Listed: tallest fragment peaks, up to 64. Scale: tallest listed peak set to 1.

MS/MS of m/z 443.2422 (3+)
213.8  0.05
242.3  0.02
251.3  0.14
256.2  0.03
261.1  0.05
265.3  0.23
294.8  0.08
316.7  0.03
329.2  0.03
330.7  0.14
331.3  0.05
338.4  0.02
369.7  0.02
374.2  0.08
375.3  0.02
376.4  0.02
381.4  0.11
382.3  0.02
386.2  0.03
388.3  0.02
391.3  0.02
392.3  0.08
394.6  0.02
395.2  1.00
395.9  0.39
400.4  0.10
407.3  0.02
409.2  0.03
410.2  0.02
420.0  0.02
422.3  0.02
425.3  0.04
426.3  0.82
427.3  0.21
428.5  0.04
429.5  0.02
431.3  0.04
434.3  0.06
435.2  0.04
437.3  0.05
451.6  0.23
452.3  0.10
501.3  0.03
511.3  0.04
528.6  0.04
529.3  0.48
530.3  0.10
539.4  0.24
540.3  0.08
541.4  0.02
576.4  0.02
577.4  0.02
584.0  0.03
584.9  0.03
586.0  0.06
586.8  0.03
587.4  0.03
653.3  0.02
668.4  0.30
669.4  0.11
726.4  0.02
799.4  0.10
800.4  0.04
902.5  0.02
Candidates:
  [TMTpro]-SHMELPGPR 99%
Formula: C51[13C]7H95N15[15N]2O16S | Precursor mass error: +0.7 ppm | Intensity explained: 70% | Protein: Retinol-binding protein 3 (RBP3, P10745) | Residues: 522-530 | Measured neutral mass: 1326.705 Da | Cleavage: one end was not made by the enzyme
Peak annotations:
213.8  0.05 [y4 2+]
242.3  0.02 [none]
251.3  0.14 [none]
256.2  0.03 [none]
261.1  0.05 [none]
265.3  0.23 [b2 2+]
294.8  0.08 [none]
316.7  0.03 [none]
329.2  0.03 [y3]
330.7  0.14 [b3 2+]
331.3  0.05 [none]
338.4  0.02 [none]
369.7  0.02 [none]
374.2  0.08 [none]
375.3  0.02 [none]
376.4  0.02 [none]
381.4  0.11 [none]
382.3  0.02 [none]
386.2  0.03 [none]
388.3  0.02 [none]
391.3  0.02 [none]
392.3  0.08 [b1]
394.6  0.02 [none]
395.2  1.00 [b4 2+]
395.9  0.39 [none]
400.4  0.10 [y7 2+]
407.3  0.02 [none]
409.2  0.03 [y4-NH3]
410.2  0.02 [none]
420.0  0.02 [none]
422.3  0.02 [none]
425.3  0.04 [none]
426.3  0.82 [y4]
427.3  0.21 [y4 M+1]
428.5  0.04 [none]
429.5  0.02 [none]
431.3  0.04 [none]
434.3  0.06 [none]
435.2  0.04 [none]
437.3  0.05 [none]
451.6  0.23 [b5 2+]
452.3  0.10 [none]
501.3  0.03 [a2]
511.3  0.04 [b2-H2O]
528.6  0.04 [none]
529.3  0.48 [b2]
530.3  0.10 [b2 M+1]
539.4  0.24 [y5]
540.3  0.08 [y5 M+1]
541.4  0.02 [none]
576.4  0.02 [none]
577.4  0.02 [b8 2+]
584.0  0.03 [none]
584.9  0.03 [none]
586.0  0.06 [none]
586.8  0.03 [none]
587.4  0.03 [none]
653.3  0.02 [none]
668.4  0.30 [y6]
669.4  0.11 [y6 M+1]
726.4  0.02 [none]
799.4  0.10 [y7]
800.4  0.04 [y7 M+1]
902.5  0.02 [b5]

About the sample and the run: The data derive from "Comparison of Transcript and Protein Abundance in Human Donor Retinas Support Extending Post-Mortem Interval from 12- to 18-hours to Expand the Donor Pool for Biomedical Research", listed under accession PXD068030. Source organism: Homo sapiens. Recorded for this sample: material: retina (macular punch inferior to fovea); mixed in multiplex: post-mortem interval 12 h and 18 h, 7 donors; fraction: high pH fraction 21% acetonitrile. Proteins were subjected to digestion with trypsin. Instrument and fragmentation method: Orbitrap Eclipse, CID. Fragment m/z values are accurate only to about 0.5.